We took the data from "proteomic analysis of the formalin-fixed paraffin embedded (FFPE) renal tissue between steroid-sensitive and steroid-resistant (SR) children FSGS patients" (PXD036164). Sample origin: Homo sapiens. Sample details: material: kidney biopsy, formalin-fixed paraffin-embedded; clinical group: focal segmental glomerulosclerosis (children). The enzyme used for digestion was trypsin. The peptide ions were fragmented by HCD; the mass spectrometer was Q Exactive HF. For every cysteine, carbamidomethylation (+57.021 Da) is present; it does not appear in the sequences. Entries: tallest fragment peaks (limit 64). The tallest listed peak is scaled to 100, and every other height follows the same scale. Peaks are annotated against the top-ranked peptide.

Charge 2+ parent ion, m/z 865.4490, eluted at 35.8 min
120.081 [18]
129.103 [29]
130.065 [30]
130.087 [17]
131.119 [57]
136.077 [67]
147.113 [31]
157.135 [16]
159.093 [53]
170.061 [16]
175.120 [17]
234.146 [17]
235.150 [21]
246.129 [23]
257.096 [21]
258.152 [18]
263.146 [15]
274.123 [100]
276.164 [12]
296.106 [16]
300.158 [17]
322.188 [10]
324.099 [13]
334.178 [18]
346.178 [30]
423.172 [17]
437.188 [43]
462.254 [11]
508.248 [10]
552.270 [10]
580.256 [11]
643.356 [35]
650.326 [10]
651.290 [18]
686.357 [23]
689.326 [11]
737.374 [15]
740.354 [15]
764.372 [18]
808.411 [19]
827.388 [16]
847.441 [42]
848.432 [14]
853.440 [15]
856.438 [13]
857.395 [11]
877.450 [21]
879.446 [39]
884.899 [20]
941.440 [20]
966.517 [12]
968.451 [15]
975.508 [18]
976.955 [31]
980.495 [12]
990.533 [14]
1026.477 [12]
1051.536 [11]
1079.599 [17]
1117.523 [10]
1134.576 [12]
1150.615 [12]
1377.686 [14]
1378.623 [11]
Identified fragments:
* 147.113 = y1 +K
* 234.146 = y2 +S
* 462.254 = y4 +DL
* 740.354 = y6 +YD
* 853.440 = y7 +I
* 966.517 = y8 +I
* 1079.599 = y9 +L
* 1150.615 = y10 +A
* 580.256 = b5
* 651.290 = b6 +A
* 764.372 = b7 +L
* 877.450 = b8 +I
* 990.533 = b9 +I
* 129.103 = y1-H2O
* 130.087 = y1-NH3
* 856.438 = p-H2O++
* 322.188 = internal HAL
* 136.077 = immonium Y
What it could be:
- (+27.99)-DNGKHALIIYDDLSK (prob. 50%)
- DNGK(+27.99)HALIIYDDLSK (prob. 35%)
The doubt is over which residue is modified.
Protein's organism: Homo sapiens